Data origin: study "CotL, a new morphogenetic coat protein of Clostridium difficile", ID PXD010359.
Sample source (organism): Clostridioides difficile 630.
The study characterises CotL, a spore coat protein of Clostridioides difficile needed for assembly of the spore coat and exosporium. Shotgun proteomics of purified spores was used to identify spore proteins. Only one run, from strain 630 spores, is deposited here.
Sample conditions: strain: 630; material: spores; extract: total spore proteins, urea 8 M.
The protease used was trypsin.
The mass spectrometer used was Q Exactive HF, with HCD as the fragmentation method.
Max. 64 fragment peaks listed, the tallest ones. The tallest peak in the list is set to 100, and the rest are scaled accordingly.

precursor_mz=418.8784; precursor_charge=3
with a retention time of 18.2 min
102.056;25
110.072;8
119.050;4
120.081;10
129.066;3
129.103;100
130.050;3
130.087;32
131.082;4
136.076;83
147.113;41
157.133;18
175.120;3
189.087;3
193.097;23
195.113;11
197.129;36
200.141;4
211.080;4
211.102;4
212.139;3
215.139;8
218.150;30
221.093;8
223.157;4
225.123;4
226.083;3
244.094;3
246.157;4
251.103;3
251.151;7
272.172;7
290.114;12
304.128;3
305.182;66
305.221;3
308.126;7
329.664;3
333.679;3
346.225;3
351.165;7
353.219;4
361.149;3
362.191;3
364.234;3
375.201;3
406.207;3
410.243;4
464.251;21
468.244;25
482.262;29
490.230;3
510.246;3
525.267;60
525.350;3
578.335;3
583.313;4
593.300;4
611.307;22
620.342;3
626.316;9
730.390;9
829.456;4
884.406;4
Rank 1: ELKEETGYSAK
ID confidence: secure, 99%
Monoisotopic mass: 1253.6139 Da
Mass error: -0.5 ppm
Explained intensity: 71%
Bond coverage: 7 of 10
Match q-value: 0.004
Protein match: Hydrolase, NUDIX family (nudF, Q18B82)
Position in protein: 91-101
Observed mass: 1253.613 Da
Annotated peaks: 129.10 y1-H2O | 136.08 immonium Y | 305.18 y3 | 525.27 y5 | 147.11 y1 | 130.09 y1-NH3 | 218.15 y2 | 482.26 b4-H2O | 468.24 y4 | 102.06 a1 | 193.10 int GY-CO | 611.31 b5-H2O | 290.11 int GYS-H2O | 626.32 y6 | 221.09 int GY | 215.14 a2 | 308.13 int GYS | 225.12 b2-H2O | 353.22 b3-H2O | 884.41 y8 | 200.14 y2-H2O | 251.10 int YS